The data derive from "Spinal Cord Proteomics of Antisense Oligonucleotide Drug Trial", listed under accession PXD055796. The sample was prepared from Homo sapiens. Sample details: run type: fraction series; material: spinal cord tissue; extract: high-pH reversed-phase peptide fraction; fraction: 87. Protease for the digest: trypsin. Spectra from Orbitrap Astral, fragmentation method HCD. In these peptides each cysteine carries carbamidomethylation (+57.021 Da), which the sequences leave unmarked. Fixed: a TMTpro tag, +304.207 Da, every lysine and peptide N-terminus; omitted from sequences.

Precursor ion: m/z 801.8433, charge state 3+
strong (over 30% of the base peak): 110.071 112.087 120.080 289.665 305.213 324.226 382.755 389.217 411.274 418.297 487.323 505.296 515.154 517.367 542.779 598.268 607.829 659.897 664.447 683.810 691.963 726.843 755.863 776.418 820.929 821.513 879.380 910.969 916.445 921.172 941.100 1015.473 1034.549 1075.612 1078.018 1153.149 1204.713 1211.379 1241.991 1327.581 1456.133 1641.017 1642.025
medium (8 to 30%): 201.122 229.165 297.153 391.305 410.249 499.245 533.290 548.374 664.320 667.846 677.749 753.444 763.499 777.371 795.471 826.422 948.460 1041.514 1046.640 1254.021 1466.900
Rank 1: LVFVPLLLLCNIKPR (prob. 0.90)
Backbone bonds with an ion: 4 of 14; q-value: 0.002; Species: Homo sapiens; Neutral mass: 2402.508 Da; Order not fixed by the main ion series: F3-V4, P5-L8, L9-R15
Peak assignments: {"112.087": "imm(R-NH3)", "120.080": "imm(F)", "305.213": "intact tag", "418.297": "b1", "517.367": "b2", "763.499": "b4", "1204.713": "y7", "1641.017": "y11"}